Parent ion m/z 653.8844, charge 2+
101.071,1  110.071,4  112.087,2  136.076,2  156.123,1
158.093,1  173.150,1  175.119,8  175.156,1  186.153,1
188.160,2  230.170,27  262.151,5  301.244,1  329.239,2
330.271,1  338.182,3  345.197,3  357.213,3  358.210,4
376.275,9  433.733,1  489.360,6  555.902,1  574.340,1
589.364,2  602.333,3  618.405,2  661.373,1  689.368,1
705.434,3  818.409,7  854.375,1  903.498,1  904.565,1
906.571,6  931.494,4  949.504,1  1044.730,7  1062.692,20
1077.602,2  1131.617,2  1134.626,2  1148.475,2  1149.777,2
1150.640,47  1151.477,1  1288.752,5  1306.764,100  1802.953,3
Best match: (ac)-SDK(tmt)SELK(tmt)
Confidence in the match: 99%
Mods: acetylation on the N-terminus, a TMT 6/10/11-plex tag on K3 and a TMT 6/10/11-plex tag on K7
Formula: C51[13C]8H101N11[15N]2O19
Monoisotopic mass: 1305.7546 Da
Explained intensity: 58%
Bond coverage: 6 of 6
Taxon: Homo sapiens
Measured neutral mass: 1305.754 Da
Peak annotations: {"whole tag": 230.170, "y1": 376.275, "y2": 489.360, "a3": 574.340, "y6^2": 589.364, "b3": 602.333, "y3": 618.405, "a4": 661.373, "b4": 689.368, "y4": 705.434, "b5": 818.409, "a6": 903.498, "b6": 931.494, "y5": 1062.692, "precursor": 1306.764}

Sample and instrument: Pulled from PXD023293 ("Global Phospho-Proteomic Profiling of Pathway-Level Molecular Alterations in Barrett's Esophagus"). The sample was obtained from Homo sapiens. Protein digestion was performed with trypsin. The mass spectrometer used for acquisition was Q Exactive HF-X. Peaks come from MaxQuant's processed lists, in which most multiply charged fragments are given as 1+.